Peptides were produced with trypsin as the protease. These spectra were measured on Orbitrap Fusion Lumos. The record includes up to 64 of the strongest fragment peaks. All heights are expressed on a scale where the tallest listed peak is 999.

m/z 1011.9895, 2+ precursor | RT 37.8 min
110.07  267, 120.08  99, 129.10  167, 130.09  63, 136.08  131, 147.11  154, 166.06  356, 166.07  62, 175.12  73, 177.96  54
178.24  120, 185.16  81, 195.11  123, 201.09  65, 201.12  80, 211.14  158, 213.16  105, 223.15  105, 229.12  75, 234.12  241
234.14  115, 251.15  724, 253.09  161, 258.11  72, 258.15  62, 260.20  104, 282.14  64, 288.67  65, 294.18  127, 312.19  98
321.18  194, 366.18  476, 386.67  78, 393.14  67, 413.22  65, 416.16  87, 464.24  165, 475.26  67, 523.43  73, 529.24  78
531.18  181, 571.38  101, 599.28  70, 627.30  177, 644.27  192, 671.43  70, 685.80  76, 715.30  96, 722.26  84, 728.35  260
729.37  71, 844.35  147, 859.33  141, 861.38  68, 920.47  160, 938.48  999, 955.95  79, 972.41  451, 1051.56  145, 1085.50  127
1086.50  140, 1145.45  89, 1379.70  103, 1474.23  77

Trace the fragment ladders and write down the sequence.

For the precursor at m/z 1011.9895 in charge state 2+, the neutral mass is 2021.964 Da.

y series, read from the C-terminus, beginning at water plus a proton (19.018):
y1 147.11: +128.09 = K
y2 234.14: +87.03 = S
y3 321.18: +87.04 = S
y4 464.24: +143.06 = E(+14.02)
y5 627.30: +163.06 = Y
y6 728.35: +101.05 = T
y8 938.48: +210.13 = a gap consistent with L/I + P
y9 1051.56: +113.08 = L/I
y 1379.70: +328.14 = a gap, left open
Taking the last y ion from MH+ leaves 643.27 = a gap, left open

b series, N-terminal residue first, counted from a proton (1.007):
b2 251.15: +250.14 = a gap consistent with H + L/I
b3 366.18: +115.03 = D
b4 529.24: +163.06 = Y
b5 644.27: +115.03 = D
b6 715.30: +71.03 = A
b7 844.35: +129.05 = E
b8 972.41: +128.06 = Q
b9 1085.50: +113.09 = L/I

The steps fix (250.14 Da)DYDAEQL(210.13 Da)TYE(+14.02)SSK, where a mass stands for residues that they leave open. Read L as L or I.

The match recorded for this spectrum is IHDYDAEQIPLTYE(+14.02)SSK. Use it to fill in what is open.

The gap of 250.14 is IH, calculated 250.143.
The gap of 210.13 is PL, calculated 210.137.
Whole peptide: calculated 2021.958 Da, measured 2021.964.

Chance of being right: 90%
Fragment annotation:
immonium H 110.07
y1-H2O 129.10
y1-NH3 130.09
immonium Y 136.08
y1 147.11
int. AE 201.09
int. IP 211.14
a2 223.15
y2 234.14
b2 251.15
int. HD 253.09
int. EQ 258.11
int. PLT-H2O 294.18
int. PLT 312.19
y3 321.18
b3 366.18
int. HDY 416.16
y4 464.24
int. PLTY 475.26
b4 529.24
int. HDYD 531.18
y5 627.30
b5 644.27
b6 715.30
y6 728.35
b7 844.35
y8-H2O 920.47
y8 938.48
b8 972.41
y9 1051.56
b9 1085.50
b9 iso1 1086.50
y12 1379.70